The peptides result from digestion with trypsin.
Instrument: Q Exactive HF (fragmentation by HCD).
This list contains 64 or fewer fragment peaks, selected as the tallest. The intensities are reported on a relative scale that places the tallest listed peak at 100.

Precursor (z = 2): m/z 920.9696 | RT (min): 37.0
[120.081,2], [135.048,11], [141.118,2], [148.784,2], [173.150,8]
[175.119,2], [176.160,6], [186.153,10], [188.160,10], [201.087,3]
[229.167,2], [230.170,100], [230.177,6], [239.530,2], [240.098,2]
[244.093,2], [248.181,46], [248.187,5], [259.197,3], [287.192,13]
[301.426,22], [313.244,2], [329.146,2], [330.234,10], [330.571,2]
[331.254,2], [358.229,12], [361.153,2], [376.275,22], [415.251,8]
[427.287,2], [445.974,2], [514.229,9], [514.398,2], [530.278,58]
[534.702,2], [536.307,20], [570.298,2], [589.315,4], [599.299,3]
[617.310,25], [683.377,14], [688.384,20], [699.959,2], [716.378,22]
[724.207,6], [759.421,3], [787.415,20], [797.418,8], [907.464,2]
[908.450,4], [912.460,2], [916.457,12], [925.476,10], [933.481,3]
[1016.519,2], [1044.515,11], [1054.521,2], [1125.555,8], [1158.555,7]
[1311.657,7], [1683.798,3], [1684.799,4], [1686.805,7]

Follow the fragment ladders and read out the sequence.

The precursor at m/z 920.9696 with charge 2+ has a neutral mass of 1839.925 Da.

Beginning at water plus a proton (19.018), read the y ions from the C-terminus:
y1 376.275: +357.257 = K(+229.16)
y2 536.307: +160.032 = C(+57.02)
y3 683.377: +147.070 = F
y4 797.418: +114.041 = N
y5 925.476: +128.058 = Q
y6 1054.521: +129.045 = E
y7 1125.555: +71.034 = A
y9 1311.657: +186.102 = a gap that fits S + V (order open)
From the last y ion to the whole peptide (MH+): 529.27 = a gap that fits H + Y, or N + W, after taking off the terminal +229.16 (order open)

With a proton (1.007) as the starting point, the b ladder from the N-terminus reads:
b1 287.192: +286.185 = G with the terminal +229.16
b2 358.229: +71.037 = A
b3 415.251: +57.022 = G
b4 530.278: +115.027 = D
b5 617.310: +87.032 = S
b6 716.378: +99.068 = V
b7 787.415: +71.037 = A
b8 916.457: +129.042 = E
b9 1044.515: +128.058 = Q
b10 1158.555: +114.040 = N
Final b -> MH+ less water: 664.37 = a gap that this step does not resolve

Record: peptide [TMT6plex]-GAGDSVAEQNFC[Carbamidomethyl]K[TMT6plex], matched; mass 1839.919 Da, calculated.

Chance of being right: 99%
Matched peaks: 120.08 = Imm-F, 201.09 = internal-AE, 230.17 = intact tag, 244.09 = internal-AGD, 259.20 = a1, 287.19 = b1, 329.15 = internal-AEQ, 330.23 = a2, 358.23 = b2, 376.28 = y1, 415.25 = b3, 530.28 = b4, 536.31 = y2, 589.32 = a5, 599.30 = b5-18, 617.31 = b5, 683.38 = y3, 688.38 = a6, 716.38 = b6, 759.42 = a7, 787.42 = b7, 797.42 = y4, 908.45 = y5-17, 912.46 = p-17^2+, 916.46 = b8, 925.48 = y5, 1016.52 = a9, 1044.52 = b9, 1054.52 = y6, 1125.56 = y7, 1158.56 = b10, 1311.66 = y9